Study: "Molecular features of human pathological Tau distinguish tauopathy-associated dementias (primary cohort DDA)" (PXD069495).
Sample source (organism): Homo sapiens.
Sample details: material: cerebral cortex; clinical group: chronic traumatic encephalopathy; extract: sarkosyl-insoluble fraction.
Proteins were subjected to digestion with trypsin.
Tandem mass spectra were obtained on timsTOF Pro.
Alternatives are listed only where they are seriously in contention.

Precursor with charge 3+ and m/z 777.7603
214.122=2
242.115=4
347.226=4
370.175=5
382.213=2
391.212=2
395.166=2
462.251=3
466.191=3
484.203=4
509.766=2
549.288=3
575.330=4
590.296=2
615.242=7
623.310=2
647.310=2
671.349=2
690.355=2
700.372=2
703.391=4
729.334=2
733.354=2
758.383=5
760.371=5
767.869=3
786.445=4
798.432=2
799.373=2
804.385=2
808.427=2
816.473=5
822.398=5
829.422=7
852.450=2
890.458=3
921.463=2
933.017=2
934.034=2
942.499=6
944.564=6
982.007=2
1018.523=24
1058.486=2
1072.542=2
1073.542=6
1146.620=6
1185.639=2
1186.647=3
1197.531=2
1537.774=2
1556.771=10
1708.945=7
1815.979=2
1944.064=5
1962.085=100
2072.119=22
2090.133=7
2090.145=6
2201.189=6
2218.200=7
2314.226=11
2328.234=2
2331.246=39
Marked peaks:
y3: 347.23
y4: 462.25
y5: 549.29
y7: 822.40
y8: 921.46
y9: 1018.52
y9++: 509.77
y10: 1146.62
y14++: 786.45
y15: 1708.95
y17++: 933.02
y18: 1962.09
y19: 2090.15
y21: 2218.20
b3: 242.12
b4: 370.18
b7: 623.31
b8: 760.37
b11: 1072.54
b12: 1185.64
y7-H2O: 804.39
y18-H2O: 1944.06
y19-H2O: 2072.12
y21-NH3: 2201.19
a3: 214.12
precursor: 2331.25
PGVH internal: 391.21
PGVHAL internal: 575.33
b12 13C: 1186.65
Interpretation: (+42.01)-AGAQPGVHALQLKPVC(+71.04)VSDSLK
Estimated probability: 0.99
Elemental formula: C102H171N29O31S
Intensity explained: 69%
Cleavages seen: 14 of 21
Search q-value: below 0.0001
Taxon: Homo sapiens
Observed mass: 2330.259 Da
Order taken from the database: G2-A3, G6-V7, A9-Q11, C16-V17, S20-K22